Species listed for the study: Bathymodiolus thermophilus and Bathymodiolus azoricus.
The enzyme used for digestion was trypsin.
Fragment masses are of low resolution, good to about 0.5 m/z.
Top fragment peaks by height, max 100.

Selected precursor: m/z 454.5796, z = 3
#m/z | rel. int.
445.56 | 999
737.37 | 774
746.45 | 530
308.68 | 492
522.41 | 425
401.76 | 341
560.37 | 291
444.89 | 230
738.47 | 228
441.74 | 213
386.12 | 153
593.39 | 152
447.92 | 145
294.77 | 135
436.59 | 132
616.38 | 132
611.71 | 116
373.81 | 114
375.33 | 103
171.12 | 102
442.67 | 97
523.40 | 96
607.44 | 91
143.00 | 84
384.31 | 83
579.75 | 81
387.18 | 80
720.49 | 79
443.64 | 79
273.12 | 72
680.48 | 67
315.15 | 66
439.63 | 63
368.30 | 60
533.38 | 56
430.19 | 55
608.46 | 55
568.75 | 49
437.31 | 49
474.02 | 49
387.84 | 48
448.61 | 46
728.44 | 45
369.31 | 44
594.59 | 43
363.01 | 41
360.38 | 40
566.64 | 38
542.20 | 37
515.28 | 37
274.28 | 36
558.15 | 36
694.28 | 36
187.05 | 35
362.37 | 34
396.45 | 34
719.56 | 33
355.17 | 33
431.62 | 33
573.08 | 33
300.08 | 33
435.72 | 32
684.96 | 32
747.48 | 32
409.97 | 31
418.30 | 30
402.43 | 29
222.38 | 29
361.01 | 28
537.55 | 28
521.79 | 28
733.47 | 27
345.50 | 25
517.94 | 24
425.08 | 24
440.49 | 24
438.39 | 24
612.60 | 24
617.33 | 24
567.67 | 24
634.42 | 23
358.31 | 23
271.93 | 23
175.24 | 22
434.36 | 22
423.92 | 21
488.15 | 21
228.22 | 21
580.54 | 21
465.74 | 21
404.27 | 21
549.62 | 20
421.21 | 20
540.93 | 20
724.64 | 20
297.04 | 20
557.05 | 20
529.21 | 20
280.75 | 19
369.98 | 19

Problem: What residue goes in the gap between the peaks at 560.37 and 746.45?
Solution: Difference 186.08, in line with tryptophan (W) (residue mass 186.08).

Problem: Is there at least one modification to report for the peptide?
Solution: Yes, record oxidation on M4.

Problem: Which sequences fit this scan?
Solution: KATM[Oxidation]PAWGSVLGK
Probability correct: 95%

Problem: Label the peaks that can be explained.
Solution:
ion	m/z
y7	746.45
b6^2	308.68
y10-H2O^2	522.41
b7^2	401.76
y6	560.37
b6	616.38
y7^2	373.81
b11^2	579.75
y7 13C	747.48